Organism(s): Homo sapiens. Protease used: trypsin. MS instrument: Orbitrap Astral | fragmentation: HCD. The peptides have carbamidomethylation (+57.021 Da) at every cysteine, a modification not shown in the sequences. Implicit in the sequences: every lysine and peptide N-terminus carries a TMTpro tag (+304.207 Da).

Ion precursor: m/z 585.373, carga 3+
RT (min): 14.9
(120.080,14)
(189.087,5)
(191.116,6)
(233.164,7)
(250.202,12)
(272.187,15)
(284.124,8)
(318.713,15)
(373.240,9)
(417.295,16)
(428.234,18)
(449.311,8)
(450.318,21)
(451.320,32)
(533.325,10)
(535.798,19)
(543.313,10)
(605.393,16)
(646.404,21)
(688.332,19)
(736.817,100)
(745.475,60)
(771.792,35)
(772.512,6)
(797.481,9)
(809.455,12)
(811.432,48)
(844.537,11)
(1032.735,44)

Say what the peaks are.
451.320 is y1 +K, 797.481 is y4 +AFQ, 533.325 is b2 +ID, 646.404 is b3 +I, 745.475 is b4 +V, 844.537 is b5 +V, 120.080 is immonium F

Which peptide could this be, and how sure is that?
IDIVVLAFQK
Probability: 99%

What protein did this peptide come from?
T-cell surface glycoprotein CD4 (CD4, P01730), residues 197 to 206.

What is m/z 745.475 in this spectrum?
mz=745.475; ion=b4; description=the first 4 residues (IDIV), charge 1+